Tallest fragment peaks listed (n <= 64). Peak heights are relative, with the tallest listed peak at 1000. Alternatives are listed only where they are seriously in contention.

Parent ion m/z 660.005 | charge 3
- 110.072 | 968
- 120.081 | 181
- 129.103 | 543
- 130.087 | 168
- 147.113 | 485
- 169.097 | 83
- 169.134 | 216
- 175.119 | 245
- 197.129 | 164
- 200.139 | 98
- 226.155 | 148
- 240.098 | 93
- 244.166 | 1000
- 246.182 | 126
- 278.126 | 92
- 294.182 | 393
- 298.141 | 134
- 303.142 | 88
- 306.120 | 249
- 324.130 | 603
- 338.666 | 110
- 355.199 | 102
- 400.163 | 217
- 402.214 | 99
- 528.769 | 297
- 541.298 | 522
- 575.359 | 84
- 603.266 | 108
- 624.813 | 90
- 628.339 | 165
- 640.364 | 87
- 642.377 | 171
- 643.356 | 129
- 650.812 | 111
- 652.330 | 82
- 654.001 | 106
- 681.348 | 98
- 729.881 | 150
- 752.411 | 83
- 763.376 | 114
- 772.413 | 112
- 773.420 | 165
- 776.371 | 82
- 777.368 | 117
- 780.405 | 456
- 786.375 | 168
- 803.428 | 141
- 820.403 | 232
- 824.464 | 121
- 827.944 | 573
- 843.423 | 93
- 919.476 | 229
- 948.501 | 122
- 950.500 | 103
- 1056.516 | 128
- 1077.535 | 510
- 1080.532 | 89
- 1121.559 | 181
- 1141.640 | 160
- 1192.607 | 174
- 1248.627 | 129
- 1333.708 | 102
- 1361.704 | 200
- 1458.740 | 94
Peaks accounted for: immonium H at 110.072; b3 at 324.130; y15^2 at 827.944; y1-H2O at 129.103; y1 at 147.113; y2 at 294.182; b3-H2O at 306.120; immonium F at 120.081; b15^2 at 786.375; y1-NH3 at 130.087; y10 at 1141.640; y13^2 at 729.881; int EPA at 298.141; b15-H2O^2 at 777.368; precursor-H2O^3 at 654.001; y5 at 575.359
Call: EGHPVTSEPSRPEPAIFK - 90%
Share of listed intensity explained: 38%
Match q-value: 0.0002
Protein: Thiosulfate sulfurtransferase (TST, P00586)
Position in protein: 137-154
Organism: Bos taurus

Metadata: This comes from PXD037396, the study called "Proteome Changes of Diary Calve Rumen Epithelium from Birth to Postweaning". The origin of the sample is Bos taurus. The sample: strain: Holstein; material: rumen epithelium. Proteolytic enzyme: trypsin. Which instrument and fragmentation? Q Exactive HF and HCD.